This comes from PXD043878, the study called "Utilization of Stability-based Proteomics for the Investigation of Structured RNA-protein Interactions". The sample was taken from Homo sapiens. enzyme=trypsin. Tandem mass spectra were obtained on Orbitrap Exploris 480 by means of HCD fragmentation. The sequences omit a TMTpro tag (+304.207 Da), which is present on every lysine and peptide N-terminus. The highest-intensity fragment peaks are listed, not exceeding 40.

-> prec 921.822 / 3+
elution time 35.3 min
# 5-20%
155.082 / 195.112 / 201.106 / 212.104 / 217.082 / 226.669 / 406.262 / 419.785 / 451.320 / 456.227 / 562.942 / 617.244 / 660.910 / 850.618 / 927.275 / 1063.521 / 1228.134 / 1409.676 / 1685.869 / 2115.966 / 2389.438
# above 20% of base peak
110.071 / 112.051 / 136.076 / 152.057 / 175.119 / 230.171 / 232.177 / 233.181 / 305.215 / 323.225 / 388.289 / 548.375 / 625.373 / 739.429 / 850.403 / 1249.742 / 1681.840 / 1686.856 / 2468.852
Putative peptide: TKAPQDVEM(+15.99)KDLEDES
Chance of being right: 90%
Formula: C99[13C]21H198N22[15N]6O42S
Intensity explained: 21%
Backbone bonds with an ion: 4 of 15
From protein: Uncharacterized protein C11orf98 (C11orf98, E9PRG8)
Protein positions: 108-123
Protein's organism: Homo sapiens
Observed mass: 2762.444 Da
Order not shown by the fragments: A3-D6, V7-E8, M9-S16
Identified fragments:
- b1+, 406.262
- b2++, 419.785
- b6+, 1249.742
- b6++, 625.373
- b8++, 739.429
- y2-H2O+, 217.082
- tag ion, 305.215